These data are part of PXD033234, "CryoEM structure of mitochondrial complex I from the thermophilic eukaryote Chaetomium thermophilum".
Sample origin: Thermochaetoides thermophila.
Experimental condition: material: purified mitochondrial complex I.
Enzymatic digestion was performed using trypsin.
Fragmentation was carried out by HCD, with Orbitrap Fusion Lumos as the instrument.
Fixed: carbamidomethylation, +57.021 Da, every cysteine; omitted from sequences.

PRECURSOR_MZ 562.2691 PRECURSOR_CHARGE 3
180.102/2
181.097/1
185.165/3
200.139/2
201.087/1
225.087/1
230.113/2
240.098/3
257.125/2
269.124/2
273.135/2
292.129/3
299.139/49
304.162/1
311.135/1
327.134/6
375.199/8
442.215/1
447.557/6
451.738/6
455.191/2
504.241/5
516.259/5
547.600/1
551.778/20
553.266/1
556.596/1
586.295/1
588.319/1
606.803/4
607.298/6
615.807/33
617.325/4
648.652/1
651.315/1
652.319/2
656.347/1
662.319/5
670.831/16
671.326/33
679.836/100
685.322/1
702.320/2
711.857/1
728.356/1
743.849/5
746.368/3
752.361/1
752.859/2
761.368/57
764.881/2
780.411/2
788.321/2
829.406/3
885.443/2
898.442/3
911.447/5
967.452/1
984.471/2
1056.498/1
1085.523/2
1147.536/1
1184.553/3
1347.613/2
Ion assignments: 201.087 internal AE; 257.125 internal QQ; 292.129 internal YQ; 299.139 a2; 304.162 y2; 327.134 b2; 375.199 y3; 451.738 y7++; 455.191 b3; 504.241 y4; 516.259 y8++; 551.778 y9++; 556.596 precursor-NH3+++; 606.803 y10-H2O++; 607.298 y10-NH3++; 615.807 y10++; 617.325 y5; 670.831 y11-H2O++; 671.326 y11-NH3++; 679.836 y11++; 728.356 y6-H2O; 746.368 y6; 752.361 y12-H2O++; 752.859 y12-NH3++; 761.368 y12++; 885.443 y7-NH3; 1085.523 y9-NH3
Top hit: YYQQAERELEAER 99%
Chemical formula: C72H109N21O26; Calculated monoisotopic mass: 1683.7853 Da; Matched intensity: 82%; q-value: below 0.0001; Species: Chaetomium thermophilum; Stretches of unproven order: E12-R13